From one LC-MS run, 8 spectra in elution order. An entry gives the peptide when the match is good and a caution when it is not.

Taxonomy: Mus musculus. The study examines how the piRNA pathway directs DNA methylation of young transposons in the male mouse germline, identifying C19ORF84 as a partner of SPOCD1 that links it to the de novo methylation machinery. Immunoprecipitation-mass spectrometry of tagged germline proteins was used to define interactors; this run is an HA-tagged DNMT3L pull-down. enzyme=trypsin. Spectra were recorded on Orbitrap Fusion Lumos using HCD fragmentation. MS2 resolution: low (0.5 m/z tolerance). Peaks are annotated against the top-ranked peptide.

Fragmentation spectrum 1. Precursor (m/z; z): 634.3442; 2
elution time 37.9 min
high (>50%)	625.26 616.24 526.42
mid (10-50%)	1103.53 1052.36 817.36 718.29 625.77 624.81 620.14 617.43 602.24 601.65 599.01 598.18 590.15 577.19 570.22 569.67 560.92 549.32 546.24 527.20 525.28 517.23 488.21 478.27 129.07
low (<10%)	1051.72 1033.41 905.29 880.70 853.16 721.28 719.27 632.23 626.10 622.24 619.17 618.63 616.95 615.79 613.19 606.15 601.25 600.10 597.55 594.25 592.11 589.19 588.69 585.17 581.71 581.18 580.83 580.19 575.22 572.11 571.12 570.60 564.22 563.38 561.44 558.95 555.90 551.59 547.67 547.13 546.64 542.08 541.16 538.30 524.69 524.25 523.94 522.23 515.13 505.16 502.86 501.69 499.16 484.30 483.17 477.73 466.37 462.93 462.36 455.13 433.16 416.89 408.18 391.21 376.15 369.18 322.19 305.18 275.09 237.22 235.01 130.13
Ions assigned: 305.18 (y3) | 546.24 (y6) | 718.29 (y8) | 817.36 (y9) | 477.73 (y10++) | 526.42 (y11++) | 569.67 (y12++) | 549.32 (b5) | 721.28 (b7) | 129.07 (y1-H2O) | 433.16 (b4-NH3) | 632.23 (b6-H2O) | 1103.53 (b12-NH3) | 517.23 (b11++ or y11-H2O++) | 560.92 (b12++ or y12-H2O++) | 625.26 (p-H2O++)
Peptide matches:
  KSPHVTAPGSASK picked at isotope +1 - 99%
Theoretical neutral mass: 1265.6728 Da | Matched intensity: 29% | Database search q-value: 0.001

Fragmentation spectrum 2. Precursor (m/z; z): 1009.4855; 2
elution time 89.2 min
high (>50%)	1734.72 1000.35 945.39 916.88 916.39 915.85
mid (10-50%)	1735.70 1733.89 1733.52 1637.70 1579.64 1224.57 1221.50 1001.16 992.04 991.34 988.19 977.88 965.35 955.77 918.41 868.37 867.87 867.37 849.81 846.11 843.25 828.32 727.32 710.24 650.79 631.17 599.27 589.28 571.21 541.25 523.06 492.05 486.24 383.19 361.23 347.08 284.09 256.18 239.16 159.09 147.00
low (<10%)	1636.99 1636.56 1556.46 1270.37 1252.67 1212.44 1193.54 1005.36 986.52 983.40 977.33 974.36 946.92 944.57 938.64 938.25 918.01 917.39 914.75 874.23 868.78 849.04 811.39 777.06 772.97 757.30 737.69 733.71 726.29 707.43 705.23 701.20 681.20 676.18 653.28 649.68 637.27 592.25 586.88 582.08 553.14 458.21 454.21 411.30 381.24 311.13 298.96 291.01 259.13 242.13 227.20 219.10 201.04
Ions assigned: 631.17 (y6) | 918.41 (y9) | 1005.36 (y10) | 1193.54 (y12) | 1579.64 (y16) | 1636.99 (y17) | 1733.89 (y18) | 867.37 (y18++) | 915.85 (y19++) | 284.09 (b2) | 381.24 (b3) | 726.29 (y7-H2O) | 727.32 (y7-NH3) | 256.18 (a2) | 1000.35 (p-H2O++)
Peptide matches:
  WPPGPTTSSTSSSLSSPGQR picked at isotope +1 - 70%

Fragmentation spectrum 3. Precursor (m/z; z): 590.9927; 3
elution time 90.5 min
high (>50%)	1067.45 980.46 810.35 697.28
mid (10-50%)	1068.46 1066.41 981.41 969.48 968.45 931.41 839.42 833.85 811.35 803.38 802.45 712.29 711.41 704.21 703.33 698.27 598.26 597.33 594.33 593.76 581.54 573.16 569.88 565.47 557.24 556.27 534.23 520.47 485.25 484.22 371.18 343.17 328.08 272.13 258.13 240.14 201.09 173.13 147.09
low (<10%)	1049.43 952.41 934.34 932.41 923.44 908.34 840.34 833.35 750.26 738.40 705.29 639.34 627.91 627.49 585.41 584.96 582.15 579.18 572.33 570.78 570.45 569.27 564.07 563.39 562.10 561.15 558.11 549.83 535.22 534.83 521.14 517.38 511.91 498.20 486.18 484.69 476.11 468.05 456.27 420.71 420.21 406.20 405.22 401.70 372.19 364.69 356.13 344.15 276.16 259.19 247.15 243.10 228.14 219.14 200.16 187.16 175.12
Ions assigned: 147.09 (y1) | 485.25 (y5) | 556.27 (y6) | 703.33 (y7) | 802.45 (y8) | 401.70 (y8++) | 931.41 (y9) | 272.13 (b2) | 484.22 (b4) | 597.33 (b5) | 711.41 (b6) | 356.13 (b6++) | 839.42 (b7) | 420.21 (b7++) | 968.45 (b8) | 484.69 (b8++) | 1067.45 (b9) | 534.23 (b9++) | 371.18 (y4-NH3) | 456.27 (a4) | 372.19 (y4-NH3 iso1) | 486.18 (y5 iso1) | 557.24 (y6 iso1) | 598.26 (b5 iso1) | 704.21 (y7 iso1) | 803.38 (y8 iso1) | 840.34 (b7 iso1) | 932.41 (y9 iso1) | 969.48 (b8 iso1) | 1068.46 (b9 iso1)
Peptide matches:
  DRIVLNQEVM(ox)APGAIK picked at isotope +1 - 98%
Theoretical neutral mass: 1768.9506 Da | Matched intensity: 39% | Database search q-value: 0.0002

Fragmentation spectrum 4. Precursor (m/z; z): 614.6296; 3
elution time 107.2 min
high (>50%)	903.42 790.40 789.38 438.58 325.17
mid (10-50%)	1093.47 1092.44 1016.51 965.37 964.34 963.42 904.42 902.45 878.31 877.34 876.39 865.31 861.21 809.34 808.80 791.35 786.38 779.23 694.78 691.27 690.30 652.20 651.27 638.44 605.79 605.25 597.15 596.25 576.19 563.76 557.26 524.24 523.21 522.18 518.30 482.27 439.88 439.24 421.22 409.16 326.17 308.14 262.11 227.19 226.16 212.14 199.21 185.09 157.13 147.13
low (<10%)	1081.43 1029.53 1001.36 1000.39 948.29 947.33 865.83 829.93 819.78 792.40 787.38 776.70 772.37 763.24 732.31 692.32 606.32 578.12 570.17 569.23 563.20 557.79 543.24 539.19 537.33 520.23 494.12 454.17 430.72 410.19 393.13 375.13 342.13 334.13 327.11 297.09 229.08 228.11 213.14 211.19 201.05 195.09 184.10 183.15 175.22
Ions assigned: 175.22 (y1) | 409.16 (y3) | 522.18 (y4) | 651.27 (y5) | 779.23 (y6) | 876.39 (y7) | 438.58 (y7++) | 963.42 (y8) | 482.27 (y8++) | 1092.44 (y9) | 690.30 (y12++) | 185.09 (b2) | 439.88 (b8++) | 965.37 (b9) | 947.33 (b9-H2O) | 157.13 (a2 or y1-H2O) | 523.21 (y4 iso1) | 652.20 (y5 iso1) | 877.34 (y7 iso1) | 964.34 (y8 iso1)
Peptide matches:
  ALYDNTAESPQELSFR picked at isotope +1 - 99%
Theoretical neutral mass: 1839.8639 Da | Matched intensity: 27% | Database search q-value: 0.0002

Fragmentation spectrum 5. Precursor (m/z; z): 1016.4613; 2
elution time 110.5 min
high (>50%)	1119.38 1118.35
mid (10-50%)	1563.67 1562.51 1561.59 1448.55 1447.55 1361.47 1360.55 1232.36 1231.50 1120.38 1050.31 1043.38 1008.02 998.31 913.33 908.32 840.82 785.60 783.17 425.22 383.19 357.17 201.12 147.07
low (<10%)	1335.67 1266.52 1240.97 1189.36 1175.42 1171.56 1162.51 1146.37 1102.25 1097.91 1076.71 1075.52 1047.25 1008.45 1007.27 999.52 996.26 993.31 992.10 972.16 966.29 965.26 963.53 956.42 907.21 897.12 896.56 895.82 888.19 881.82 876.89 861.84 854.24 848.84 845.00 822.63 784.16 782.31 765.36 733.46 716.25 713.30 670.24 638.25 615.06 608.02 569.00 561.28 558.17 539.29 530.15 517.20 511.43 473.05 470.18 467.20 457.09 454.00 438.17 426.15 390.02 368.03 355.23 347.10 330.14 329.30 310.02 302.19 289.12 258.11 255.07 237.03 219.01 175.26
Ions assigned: 561.28 (y4) | 1118.35 (y8) | 1231.50 (y9) | 1360.55 (y10) | 1447.55 (y11) | 1561.59 (y12) | 201.12 (b2) | 258.11 (b3) | 357.17 (b4) | 470.18 (b5) | 913.33 (b9) | 255.07 (y2-NH3) | 782.31 (b8-H2O) | 1266.52 (b12-H2O) | 1119.38 (y8 iso1) | 1361.47 (y10 iso1) | 1448.55 (y11 iso1)
Peptide matches:
  AEGVINSEIPNC(cam)WEC(cam)PR picked at isotope +1 - 99%
Theoretical neutral mass: 2029.8986 Da | Matched intensity: 33% | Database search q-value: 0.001

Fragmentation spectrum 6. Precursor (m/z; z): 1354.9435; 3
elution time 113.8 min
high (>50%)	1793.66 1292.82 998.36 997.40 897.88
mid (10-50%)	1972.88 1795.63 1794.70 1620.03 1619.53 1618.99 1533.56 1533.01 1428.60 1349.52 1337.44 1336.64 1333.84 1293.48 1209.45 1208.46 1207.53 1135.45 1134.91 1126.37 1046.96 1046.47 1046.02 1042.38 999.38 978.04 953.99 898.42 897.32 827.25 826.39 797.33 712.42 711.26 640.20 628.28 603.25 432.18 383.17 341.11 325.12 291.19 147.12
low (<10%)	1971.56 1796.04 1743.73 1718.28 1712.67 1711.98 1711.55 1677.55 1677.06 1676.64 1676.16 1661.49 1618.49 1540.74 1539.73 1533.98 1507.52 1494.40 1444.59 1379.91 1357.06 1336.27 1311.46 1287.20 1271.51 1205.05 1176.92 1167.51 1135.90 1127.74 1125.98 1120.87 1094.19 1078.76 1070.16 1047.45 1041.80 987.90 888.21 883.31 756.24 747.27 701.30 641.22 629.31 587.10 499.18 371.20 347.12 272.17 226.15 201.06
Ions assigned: 272.17 (y2) | 432.18 (y3) | 628.28 (y5) | 756.24 (y6) | 997.40 (y9) | 1207.53 (y11) | 1336.64 (y12) | 1793.66 (y17) | 897.88 (y17++) | 953.99 (y18++) | 1046.47 (y20++) | 1176.92 (y22++) | 1618.99 (y30++) | 1676.16 (y31++) | 1711.55 (y32++) | 1292.82 (y36+++) | 640.20 (b6) | 711.26 (b7) | 826.39 (b8) | 1134.91 (b21++) | 1428.60 (b27++) | 1533.56 (b29++) | 883.31 (y8-NH3) | 1125.98 (b21-H2O++) | 499.18 (a5 or y9++) | 629.31 (y5 iso1) | 641.22 (b6 iso1) | 712.42 (b7 iso1) | 998.36 (y9 iso1) | 1208.46 (y11 iso1) | 1794.70 (y17 iso1)
Peptide matches:
  ADPQDLADPQDRGDSQDM(ox)PSLPGTSDEPIPSGQPVC(cam)PR picked at isotope +1 - 85%
Theoretical neutral mass: 4060.8015 Da | Matched intensity: 49% | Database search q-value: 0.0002

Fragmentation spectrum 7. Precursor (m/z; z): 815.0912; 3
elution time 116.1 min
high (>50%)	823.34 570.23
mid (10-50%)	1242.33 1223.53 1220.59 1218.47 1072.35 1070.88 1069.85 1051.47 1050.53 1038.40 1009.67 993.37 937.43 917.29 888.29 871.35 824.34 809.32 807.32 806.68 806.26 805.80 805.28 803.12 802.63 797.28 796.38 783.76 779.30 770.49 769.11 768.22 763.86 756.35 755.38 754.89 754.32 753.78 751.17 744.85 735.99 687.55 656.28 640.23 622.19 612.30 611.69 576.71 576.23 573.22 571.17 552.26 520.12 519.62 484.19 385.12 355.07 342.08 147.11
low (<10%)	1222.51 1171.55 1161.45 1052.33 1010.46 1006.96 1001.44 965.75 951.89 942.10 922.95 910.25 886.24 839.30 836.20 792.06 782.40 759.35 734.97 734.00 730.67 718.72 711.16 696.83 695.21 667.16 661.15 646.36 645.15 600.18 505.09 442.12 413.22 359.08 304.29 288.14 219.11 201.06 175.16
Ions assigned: 147.11 (y1) | 570.23 (y6) | 823.34 (y9) | 1050.53 (y12) | 1220.59 (y14) | 802.63 (y19++) | 768.22 (b9) | 839.30 (b10) | 1038.40 (b13) | 576.23 (b14++) | 1222.51 (b15) | 611.69 (b15++) | 696.83 (b17++) | 753.78 (b19++) | 552.26 (y6-H2O) | 622.19 (b7-H2O) | 484.19 (b12++ or a5) | 640.23 (b7 or b16++) | 937.43 (y23++ or b23++) | 571.17 (y6 iso1) | 824.34 (y9 iso1) | 1051.47 (y12 iso1)
Peptide matches:
  M(ox)HAVGGAAGAAGALAGLGGLPGVPGPDGK picked at isotope +1 - 98%
Theoretical neutral mass: 2441.2485 Da | Matched intensity: 35% | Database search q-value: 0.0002

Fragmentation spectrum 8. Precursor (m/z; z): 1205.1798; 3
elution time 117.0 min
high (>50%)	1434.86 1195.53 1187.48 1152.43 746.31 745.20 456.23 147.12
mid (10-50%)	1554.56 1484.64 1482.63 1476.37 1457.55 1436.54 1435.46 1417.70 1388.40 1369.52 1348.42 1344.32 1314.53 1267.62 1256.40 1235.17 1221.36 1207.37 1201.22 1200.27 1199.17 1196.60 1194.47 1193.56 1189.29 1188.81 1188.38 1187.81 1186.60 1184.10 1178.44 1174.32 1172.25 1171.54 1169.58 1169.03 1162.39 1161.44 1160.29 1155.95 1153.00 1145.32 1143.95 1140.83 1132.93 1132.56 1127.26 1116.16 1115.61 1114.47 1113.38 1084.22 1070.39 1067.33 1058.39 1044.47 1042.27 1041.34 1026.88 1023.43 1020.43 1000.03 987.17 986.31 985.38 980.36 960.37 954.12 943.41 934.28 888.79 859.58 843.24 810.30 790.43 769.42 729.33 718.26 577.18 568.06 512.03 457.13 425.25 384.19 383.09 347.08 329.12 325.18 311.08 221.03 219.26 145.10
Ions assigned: 456.23 (y4) | 769.42 (y7) | 985.38 (y9) | 1114.47 (y10) | 1171.54 (y11) | 888.79 (y17++) | 1026.88 (y19++) | 1084.22 (y20++) | 1132.56 (y21++) | 745.20 (b7) | 1221.36 (b22++) | 1314.53 (b24++) | 329.12 (a3) | 1348.42 (b12 or b25-H2O++) | 457.13 (y4 iso1) | 1115.61 (y10 iso1)
Peptide matches:
  REAPYGAPPFDM(ox)PDFEDDGGPYGESETPDPPSR picked at isotope +2 - 80%